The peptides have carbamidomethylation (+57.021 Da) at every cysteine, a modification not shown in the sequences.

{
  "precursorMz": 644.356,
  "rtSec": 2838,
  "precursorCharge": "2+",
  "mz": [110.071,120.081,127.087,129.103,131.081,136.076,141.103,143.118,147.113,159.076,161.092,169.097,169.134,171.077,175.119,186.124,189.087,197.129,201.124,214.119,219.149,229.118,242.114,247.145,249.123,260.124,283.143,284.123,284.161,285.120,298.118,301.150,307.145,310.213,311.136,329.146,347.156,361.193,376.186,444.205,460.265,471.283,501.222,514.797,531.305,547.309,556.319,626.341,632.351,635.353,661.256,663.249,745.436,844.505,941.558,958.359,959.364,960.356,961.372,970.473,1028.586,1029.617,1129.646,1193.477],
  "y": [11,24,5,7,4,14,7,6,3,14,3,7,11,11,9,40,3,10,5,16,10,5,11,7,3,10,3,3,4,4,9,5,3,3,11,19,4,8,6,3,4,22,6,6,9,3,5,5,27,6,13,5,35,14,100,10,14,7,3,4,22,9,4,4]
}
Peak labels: 131.081 a2, 159.076 b2, 161.092 int TS-CO, 169.134 int PV-CO, 171.077 int TS-H2O, 175.119 y1, 189.087 int TS, 197.129 int PV, 242.114 b3-H2O, 260.124 b3, 284.161 int SPV, 310.213 int PVL, 329.146 b4-H2O, 347.156 b4, 361.193 y2, 444.205 b5, 460.265 y3, 471.283 y8^2, 514.797 y9^2, 531.305 y4, 556.319 y10-H2O^2, 632.351 y5, 635.353 prec-H2O^2, 745.436 y6, 844.505 y7, 941.558 y8, 1028.586 y9, 1129.646 y10
Matches:
  TGTSPVLTAVWR: 0.99
Mods: none
Chemical formula: C58H94N16O17
Calculated monoisotopic mass: 1286.6983 Da
Cleavages seen: 10 of 11
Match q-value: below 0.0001
From protein: Putative butyrophilin subfamily 2 member A2-like (SMAX5B_019483, A0A2U9B180)
Protein positions: 161-172
Protein's organism: Scophthalmus maximus

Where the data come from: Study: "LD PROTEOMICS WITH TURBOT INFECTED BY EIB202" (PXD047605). The biological source of the sample is Scophthalmus maximus. Experimental condition: material: liver lipid droplets; time: 48 hours post-injection; treatment: PBS injection (control). The protease here was trypsin. Peptides were fragmented with HCD and the spectra were recorded on Q Exactive HF.